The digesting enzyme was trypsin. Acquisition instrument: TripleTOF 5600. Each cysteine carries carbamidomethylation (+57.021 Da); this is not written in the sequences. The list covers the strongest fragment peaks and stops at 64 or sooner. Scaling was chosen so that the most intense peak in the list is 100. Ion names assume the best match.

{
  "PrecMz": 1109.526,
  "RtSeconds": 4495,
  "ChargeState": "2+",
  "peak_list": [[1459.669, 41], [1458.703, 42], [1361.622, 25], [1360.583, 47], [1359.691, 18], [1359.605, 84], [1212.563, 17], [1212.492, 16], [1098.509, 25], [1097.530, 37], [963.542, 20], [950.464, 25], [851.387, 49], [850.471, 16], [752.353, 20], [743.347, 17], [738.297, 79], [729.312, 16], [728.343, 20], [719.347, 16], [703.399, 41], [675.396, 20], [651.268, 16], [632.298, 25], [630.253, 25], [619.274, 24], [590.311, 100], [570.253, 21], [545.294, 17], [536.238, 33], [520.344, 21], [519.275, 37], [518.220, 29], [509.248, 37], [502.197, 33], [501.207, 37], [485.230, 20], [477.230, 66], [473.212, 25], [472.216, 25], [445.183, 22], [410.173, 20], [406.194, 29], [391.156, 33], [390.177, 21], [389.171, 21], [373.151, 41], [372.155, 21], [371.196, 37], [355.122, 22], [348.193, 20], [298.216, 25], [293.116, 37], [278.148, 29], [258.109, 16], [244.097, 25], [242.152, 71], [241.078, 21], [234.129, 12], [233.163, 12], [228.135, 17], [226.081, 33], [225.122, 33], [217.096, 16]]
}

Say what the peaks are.
225.122 b(2)-NH3+, 242.152 b(2)+, 278.148 y(2)+, 371.196 b(3)+, 372.155 internal-QEN, 390.177 y(3)-NH3+, 410.173 internal-FDF, 485.230 b(4)+, 518.220 y(4)-H2O+, 536.238 y(4)+, 632.298 b(5)+, 651.268 y(5)+, 738.297 y(6)+, 743.347 b(6)-NH3+, 851.387 y(7)+, 950.464 y(8)+, 1097.530 y(9)+, 1212.563 y(10)+, 1359.605 y(11)+, 1458.703 y(12)+

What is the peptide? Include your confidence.
1. IQENFQVFDFVLSDEEMK: 99%

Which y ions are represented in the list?
y2, y4, y5, y6, y7, y8, y9, y10, y11 and y12.

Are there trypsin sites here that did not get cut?
No, none.

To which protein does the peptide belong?
aldose reductase (GSONMT00043865001, A0A060WRU1), residues 270 to 287; number of other genes with the same peptide: 1.

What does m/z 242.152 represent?
m/z 242.152 corresponds to b(2)+, i.e. the first 2 residues (IQ), charge 1+.